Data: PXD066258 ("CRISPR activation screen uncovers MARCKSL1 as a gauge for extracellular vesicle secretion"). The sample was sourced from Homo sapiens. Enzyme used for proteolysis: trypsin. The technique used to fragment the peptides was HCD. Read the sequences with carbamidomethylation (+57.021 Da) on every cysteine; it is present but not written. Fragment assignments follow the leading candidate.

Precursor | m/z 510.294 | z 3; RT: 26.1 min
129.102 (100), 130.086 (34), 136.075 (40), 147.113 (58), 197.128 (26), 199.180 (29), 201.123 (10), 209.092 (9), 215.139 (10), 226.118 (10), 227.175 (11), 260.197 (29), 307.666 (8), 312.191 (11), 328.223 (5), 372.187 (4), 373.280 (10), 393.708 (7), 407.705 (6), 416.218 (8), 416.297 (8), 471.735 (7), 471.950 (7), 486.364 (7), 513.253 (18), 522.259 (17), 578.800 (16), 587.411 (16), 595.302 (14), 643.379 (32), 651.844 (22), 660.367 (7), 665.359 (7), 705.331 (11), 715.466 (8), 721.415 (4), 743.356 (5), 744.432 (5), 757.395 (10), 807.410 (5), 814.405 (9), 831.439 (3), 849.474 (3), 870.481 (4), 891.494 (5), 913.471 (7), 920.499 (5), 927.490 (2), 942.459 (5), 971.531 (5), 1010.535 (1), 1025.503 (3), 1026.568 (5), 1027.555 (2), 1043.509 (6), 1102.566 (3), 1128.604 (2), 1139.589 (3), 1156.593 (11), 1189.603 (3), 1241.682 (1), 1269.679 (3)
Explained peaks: 147.113 = y1, 260.197 = y2, 373.280 = y3, 486.364 = y4, 587.411 = y5, 715.466 = y6, 643.379 = y11++, 471.950 = y12+++, 307.666 = b5++, 372.187 = b6++, 814.405 = b7, 407.705 = b7++, 942.459 = b8, 471.735 = b8++, 1043.509 = b9, 522.259 = b9++, 1156.593 = b10, 578.800 = b10++, 1269.679 = b11, 129.102 = y1-H2O, 130.086 = y1-NH3, 226.118 = b2-H2O, 1025.503 = b9-H2O, 513.253 = b9-H2O++, 1128.604 = a10, 1241.682 = a11, 197.128 = TL-H2O internal, 199.180 = LI-CO internal, 215.139 = TL internal, 227.175 = LI internal, 328.223 = TLI internal
Interpretation: DKVRDEAQTLILK
Certainty: 99%
Elemental formula: C66H117N19O22 | Matched intensity: 68% | Protein match: Isoform 3 of CLIP-associating protein 2 (CLASP2, O75122-3) | Protein positions: 105-117